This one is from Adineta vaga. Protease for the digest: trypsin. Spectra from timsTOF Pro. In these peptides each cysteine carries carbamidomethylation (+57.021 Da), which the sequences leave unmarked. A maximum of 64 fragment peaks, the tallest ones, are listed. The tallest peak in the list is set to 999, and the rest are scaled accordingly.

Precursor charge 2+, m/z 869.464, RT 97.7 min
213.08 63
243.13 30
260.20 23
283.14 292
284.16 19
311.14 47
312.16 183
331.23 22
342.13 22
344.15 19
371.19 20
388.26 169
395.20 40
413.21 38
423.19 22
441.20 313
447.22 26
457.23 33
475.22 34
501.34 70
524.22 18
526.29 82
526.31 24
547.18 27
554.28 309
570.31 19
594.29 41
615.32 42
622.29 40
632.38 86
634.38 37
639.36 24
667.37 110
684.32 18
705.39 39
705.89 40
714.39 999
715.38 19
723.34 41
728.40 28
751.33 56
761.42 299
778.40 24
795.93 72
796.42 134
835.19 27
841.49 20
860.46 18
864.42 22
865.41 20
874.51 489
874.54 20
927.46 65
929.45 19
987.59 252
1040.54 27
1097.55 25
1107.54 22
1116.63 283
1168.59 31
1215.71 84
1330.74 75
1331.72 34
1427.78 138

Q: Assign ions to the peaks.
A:
y2 260.20
y3 331.23
y4 388.26
y5 501.34
y6 632.38
y7 761.42
y8 874.51
y9 987.59
y10 1116.63
y11 1215.71
y12 1330.74
y13 1427.78
y13++ 714.39
y14++ 795.93
b2 311.14
b5 622.29
b6 751.33
b7 864.42
y13-H2O++ 705.39
y13-NH3++ 705.89
a2 283.14
a5 594.29
a6 723.34
p-H2O++ 860.46
int. EI 243.13
int. PDV 312.16
int. DVE 344.15
int. PDVE 441.20
int. DVEI 457.23
int. YPDV 475.22
int. PDVEI 554.28
int. PDVEII 667.37

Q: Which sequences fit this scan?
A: FYPDVEIIEMLGALK
Certainty: 99%